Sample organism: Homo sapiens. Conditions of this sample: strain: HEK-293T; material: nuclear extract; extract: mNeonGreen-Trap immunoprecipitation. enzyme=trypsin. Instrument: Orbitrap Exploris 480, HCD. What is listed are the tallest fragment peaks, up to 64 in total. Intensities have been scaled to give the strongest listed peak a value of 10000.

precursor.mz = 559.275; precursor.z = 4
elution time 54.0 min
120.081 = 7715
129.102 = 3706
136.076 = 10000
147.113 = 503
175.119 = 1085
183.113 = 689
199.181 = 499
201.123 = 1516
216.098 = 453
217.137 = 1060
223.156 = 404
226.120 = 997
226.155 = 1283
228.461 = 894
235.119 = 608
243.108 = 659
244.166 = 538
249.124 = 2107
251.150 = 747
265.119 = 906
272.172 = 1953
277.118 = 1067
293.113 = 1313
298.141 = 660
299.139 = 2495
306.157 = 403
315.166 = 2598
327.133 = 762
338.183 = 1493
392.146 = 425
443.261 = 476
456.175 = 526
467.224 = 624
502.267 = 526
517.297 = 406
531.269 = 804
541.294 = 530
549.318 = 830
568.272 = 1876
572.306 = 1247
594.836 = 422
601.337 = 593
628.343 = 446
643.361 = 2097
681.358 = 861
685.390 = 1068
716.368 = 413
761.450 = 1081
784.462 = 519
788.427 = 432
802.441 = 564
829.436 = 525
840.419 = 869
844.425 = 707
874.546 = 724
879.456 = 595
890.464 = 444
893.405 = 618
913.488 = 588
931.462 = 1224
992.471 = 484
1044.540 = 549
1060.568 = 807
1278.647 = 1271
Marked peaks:
136.076 Imm-Y
175.119 y_1
299.139 a_2
327.133 b_2
338.183 y_2
456.175 b_3
467.224 y_3
568.272 y_4
681.358 y_5
840.419 y_14²⁺
844.425 y_6
931.462 y_7
1044.540 y_8
1278.647 y_10
Proposed peptide: YYEVSADKPHLSYLTEYR [99%]
Calculated mass: 2233.0691 Da
Matched intensity: 32%
Backbone bonds with an ion: 12 of 17
Protein match: Coronin-2A (CORO2A, Q92828)
Taxon: Homo sapiens
Precursor neutral mass: 2233.071 Da
Order not shown by the fragments: S5-K8, P9-H10
Likely also present: FEDPKFEVIEKPQA, charge 3, m/z 559.62; its peaks: b_2 277.118, y_3 315.166, b_3 392.146, y_4 443.261, y_5 572.306, y_6 685.390, y_7 784.462, b_7 893.405, b_8 992.471, y_9 1060.568